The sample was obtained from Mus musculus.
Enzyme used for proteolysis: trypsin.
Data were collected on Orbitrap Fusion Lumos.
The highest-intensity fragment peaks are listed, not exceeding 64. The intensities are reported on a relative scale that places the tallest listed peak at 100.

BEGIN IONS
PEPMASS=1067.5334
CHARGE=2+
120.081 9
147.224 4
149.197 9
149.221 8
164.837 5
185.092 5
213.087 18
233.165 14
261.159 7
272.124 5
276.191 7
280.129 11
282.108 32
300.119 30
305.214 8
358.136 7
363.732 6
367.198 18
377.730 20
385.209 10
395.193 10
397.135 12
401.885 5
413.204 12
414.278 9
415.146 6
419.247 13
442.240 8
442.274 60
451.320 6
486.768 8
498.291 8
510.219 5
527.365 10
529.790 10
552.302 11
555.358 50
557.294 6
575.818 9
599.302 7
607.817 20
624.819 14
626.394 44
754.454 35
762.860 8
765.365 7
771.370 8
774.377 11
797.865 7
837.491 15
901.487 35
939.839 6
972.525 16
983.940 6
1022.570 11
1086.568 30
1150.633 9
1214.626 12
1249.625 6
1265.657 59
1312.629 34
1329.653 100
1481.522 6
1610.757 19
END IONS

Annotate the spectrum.
280.129 (y2), 442.274 (b1), 555.358 (b2), 626.394 (b3), 754.454 (b4), 901.487 (b5), 972.525 (b6), 1086.568 (b7), 1214.626 (b8), 607.817 (b8(2+)), 1329.653 (b9), 771.370 (b11(2+)), 837.491 (b5-CH4SO), 1022.570 (b7-CH4SO), 1150.633 (b8-CH4SO), 599.302 (b8-NH3(2+)), 1265.657 (b9-CH4SO), 1312.629 (b9-NH3), 762.860 (b11-NH3(2+)), 1610.757 (b12-H2O), 414.278 (a1), 527.365 (a2), 185.092 (int(DP-CO)), 213.087 (int(DP)), 233.165 (int(LF-CO)), 261.159 (int(LF)), 282.108 (int(PDS-H2O)), 300.119 (int(PDS)), 358.136 (int(NQD)), 413.204 (int(PDSI)), 415.146 (int(DPDS)), 120.081 (immonium F), 305.214 (cleaved tag)

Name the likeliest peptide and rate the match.
(tmtpro)-HIAQM(ox)ANQDPDSILFN
Confidence in the match: 99%
Close rivals: none

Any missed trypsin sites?
Count: 0.

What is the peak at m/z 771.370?
At m/z 771.370 the ion is b11(2+), which denotes the first 11 residues (HIAQMANQDPD), charge 2+.

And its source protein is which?
H(+)/Cl(-) exchange transporter 5 (Clcn5, Q9WVD4), residues 801 to 816.